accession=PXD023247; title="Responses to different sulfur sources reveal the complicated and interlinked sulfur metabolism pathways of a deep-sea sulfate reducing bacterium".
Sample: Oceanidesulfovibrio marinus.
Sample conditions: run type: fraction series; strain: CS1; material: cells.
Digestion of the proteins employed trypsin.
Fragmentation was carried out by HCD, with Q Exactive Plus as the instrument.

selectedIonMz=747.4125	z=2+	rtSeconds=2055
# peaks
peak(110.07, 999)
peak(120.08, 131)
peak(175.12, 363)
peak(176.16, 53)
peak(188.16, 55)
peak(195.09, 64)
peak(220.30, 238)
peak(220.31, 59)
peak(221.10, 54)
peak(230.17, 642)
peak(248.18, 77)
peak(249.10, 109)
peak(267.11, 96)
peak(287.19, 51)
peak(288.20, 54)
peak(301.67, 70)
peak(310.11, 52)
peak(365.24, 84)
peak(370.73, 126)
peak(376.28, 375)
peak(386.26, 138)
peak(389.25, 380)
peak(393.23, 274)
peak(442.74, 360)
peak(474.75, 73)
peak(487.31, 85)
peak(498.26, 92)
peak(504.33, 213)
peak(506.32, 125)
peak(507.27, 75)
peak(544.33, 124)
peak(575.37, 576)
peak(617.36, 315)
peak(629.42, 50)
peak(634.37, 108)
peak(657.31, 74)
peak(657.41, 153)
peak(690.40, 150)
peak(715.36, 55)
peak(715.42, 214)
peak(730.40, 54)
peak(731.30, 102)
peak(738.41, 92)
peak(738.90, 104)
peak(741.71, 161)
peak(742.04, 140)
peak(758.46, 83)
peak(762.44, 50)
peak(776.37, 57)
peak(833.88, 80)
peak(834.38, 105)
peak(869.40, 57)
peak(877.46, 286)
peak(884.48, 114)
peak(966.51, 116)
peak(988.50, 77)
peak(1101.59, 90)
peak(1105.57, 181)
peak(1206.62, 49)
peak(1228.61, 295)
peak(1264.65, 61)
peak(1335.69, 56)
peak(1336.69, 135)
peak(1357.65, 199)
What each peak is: y1 at 175.12, y2 at 288.20, y3 at 389.25, y5 at 617.36, y8 at 988.50, y9 at 1101.59, b1 at 393.23, b2 at 506.32, b3 at 634.37, b4 at 762.44, b5 at 877.46, b7 at 1105.57, b8 at 1206.62, y6-NH3 at 715.36, a1 at 365.24, parent-H2O^2 at 738.41, parent-NH3^2 at 738.90, whole tag at 230.17
Peptide matches:
1) [TMT6plex]-YLQQDLDTIR (99%)
Precursor error: +1.1 ppm | Share of listed intensity explained: 33% | Backbone bonds with an ion: 8 of 9 | Termini: one end was not made by the enzyme | Stretches of unproven order: L6-D7